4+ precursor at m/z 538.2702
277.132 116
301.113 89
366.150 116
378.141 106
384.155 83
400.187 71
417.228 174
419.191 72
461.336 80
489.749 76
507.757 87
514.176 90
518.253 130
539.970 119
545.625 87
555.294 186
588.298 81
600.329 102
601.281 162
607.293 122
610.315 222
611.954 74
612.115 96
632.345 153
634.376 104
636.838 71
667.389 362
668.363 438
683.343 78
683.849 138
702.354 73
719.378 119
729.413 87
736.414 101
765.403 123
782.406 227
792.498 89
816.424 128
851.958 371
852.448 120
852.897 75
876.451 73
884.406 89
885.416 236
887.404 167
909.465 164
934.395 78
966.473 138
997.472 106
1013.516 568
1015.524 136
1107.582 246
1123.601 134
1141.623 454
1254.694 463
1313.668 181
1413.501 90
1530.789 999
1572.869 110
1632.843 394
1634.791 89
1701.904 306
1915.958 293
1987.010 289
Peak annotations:
| m/z | ion |
|---|---|
| 301.113 | int AND |
| 667.389 | y5 |
| 683.849 | y11-NH3++ |
| 765.403 | y6-NH3 |
| 782.406 | y6 |
| 816.424 | y13++ |
| 851.958 | y14++ |
| 885.416 | y7 |
| 909.465 | y15++ |
| 966.473 | y16++ |
| 1013.516 | y8 |
| 1123.601 | y9-H2O |
| 1141.623 | y9 |
| 1254.694 | y10 |
| 1530.789 | y12 |
Best match: FANDATFEIKKCDLHRLE
Match confidence: almost certain
Alternatives: none close
PTMs: none
Chemical formula: C95H148N26O29S
Monoisotopic mass: 2149.0626 Da
Precursor mass error: -5.1 ppm
Bond coverage: 11 of 17
Protein match: Pyruvate dehydrogenase E1 component subunit alpha, somatic form, mitochondrial (Pdha1, P35486)
Precursor neutral mass: 2149.052 Da

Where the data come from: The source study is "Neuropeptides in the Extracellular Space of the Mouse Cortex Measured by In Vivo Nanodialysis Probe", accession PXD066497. Biological source: Mus musculus. The spectra come from peptides that were not subjected to protease digestion. The spectra were recorded on timsTOF Pro.